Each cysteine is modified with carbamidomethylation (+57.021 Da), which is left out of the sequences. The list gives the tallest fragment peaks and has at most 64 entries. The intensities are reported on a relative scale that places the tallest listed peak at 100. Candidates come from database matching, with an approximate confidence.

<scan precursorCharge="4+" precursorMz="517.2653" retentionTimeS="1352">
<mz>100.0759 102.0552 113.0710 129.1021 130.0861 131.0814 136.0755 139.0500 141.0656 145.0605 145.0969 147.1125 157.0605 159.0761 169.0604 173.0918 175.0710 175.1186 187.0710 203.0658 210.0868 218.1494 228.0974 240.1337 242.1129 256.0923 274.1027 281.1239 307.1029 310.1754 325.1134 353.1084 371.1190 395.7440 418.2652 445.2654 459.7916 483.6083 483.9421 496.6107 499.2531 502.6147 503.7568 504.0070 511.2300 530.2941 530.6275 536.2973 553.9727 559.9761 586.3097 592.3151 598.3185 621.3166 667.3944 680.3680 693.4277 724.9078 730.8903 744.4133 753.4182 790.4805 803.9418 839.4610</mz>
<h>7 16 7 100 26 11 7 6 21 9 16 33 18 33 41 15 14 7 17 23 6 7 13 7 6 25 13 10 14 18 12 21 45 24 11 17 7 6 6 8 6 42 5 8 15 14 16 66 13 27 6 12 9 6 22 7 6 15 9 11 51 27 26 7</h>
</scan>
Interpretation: EGSDATGDGTKEKPFKTGLK
Confidence: 99%
Modifications: none; Formula: C88H144N24O33; Error: -0.3 ppm; Bonds covered: 12 of 19; Protein: Asparagine--tRNA ligase, cytoplasmic (NARS1, O43776); Location: 12-31; Measured neutral mass: 2065.032 Da; Order not shown by the fragments: E1-G2, G9-E12, F15-K16, T17-L19
Explained peaks: 102.0552 -> a1, 129.1021 -> y1-H2O, 130.0861 -> y1-NH3, 145.0605 -> int. GS, 145.0969 -> int. AT-CO, 147.1125 -> y1, 159.0761 -> a2, 169.0604 -> b2-H2O, 173.0918 -> int. AT, 175.0710 -> int. SD-CO, 187.0710 -> b2, 203.0658 -> int. SD, 256.0923 -> b3-H2O, 274.1027 -> b3, 371.1190 -> b4-H2O, 395.7440 -> y7²⁺, 418.2652 -> y4, 445.2654 -> y12³⁺, 459.7916 -> y8²⁺, 483.6083 -> y13³⁺, 483.9421 -> y13³⁺ M+1, 502.6147 -> y14³⁺, 536.2973 -> y15³⁺, 559.9761 -> y16³⁺, 598.3185 -> y17³⁺, 667.3944 -> y12²⁺, 693.4277 -> y6, 724.9078 -> y13²⁺, 744.4133 -> y14-H2O²⁺, 753.4182 -> y14²⁺, 790.4805 -> y7, 803.9418 -> y15²⁺, 839.4610 -> y16²⁺

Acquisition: Sample from Homo sapiens. Conditions of this sample: method: strong cation exchange fractionation; extract: strong cation exchange peptide fraction; fraction: SCX fraction 5. Digestion enzyme: trypsin. The peptide ions were fragmented by HCD.